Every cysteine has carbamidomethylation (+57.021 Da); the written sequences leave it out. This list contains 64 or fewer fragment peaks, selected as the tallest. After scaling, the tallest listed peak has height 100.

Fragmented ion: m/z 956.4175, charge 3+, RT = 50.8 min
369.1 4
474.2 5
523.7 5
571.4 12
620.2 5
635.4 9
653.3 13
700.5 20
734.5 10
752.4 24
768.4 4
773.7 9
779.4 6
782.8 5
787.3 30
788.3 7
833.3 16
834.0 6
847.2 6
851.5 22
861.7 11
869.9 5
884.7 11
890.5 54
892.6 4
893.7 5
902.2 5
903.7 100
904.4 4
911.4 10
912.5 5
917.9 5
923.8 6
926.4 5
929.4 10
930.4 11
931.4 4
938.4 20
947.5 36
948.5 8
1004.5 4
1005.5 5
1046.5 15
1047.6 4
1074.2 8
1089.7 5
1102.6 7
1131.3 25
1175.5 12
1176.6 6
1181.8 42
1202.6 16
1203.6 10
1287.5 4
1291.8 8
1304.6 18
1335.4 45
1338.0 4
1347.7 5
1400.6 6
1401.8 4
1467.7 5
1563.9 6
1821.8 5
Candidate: VVSGYTGGHTENPTYEEVCSETTGHR (90%)
Formula: C119H179N35O46S
Monoisotopic mass: 2866.2464 Da
Precursor error: -5.5 ppm
Explained intensity: 63%
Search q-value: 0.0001
Protein: Peptide methionine sulfoxide reductase MsrA (msrA, P54154)
Species: Bacillus subtilis
Explained peaks:
m/z 890.5: y15 2+
m/z 1335.4: y24 2+
m/z 1181.8: y21 2+
m/z 947.5: y8
m/z 787.3: y7
m/z 1131.3: y20 2+
m/z 700.5: y6
m/z 1304.6: y11
m/z 1202.6: b12
m/z 833.3: y14 2+
m/z 1046.5: y9
m/z 1175.5: y10
m/z 571.4: y5
m/z 930.4: y8-NH3
m/z 861.7: y23 3+
m/z 734.5: y12 2+
m/z 1203.6: b12 M+1
m/z 911.4: b17 2+
m/z 929.4: y8-H2O
m/z 773.7: b15-H2O 2+
m/z 1074.2: y18 2+
m/z 1291.8: y23 2+
m/z 948.5: y8 M+1
m/z 788.3: y7 M+1
m/z 1102.6: y19 2+
m/z 1176.6: y10 M+1
m/z 1400.6: b14
m/z 847.2: b16 2+
m/z 1005.5: y17 2+
m/z 1467.7: y12
m/z 1821.8: b17
m/z 474.2: y8 2+
m/z 369.1: y3
m/z 1401.8: b14 M+1
m/z 1047.6: y9 M+1
m/z 1287.5: y11-NH3
m/z 931.4: y8-NH3 M+1

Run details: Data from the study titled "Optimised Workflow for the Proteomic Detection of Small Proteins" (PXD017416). The sample was sourced from Bacillus subtilis subsp. subtilis str. 168. Experimental condition: strain: 168 trp+; material: cells; extract: trypsin digest; method: LTQ Orbitrap Elite, CID. The protein sample was treated with trypsin for digestion. MS/MS fragmentation: CID. The fragment scans are low resolution (about ±0.5 m/z).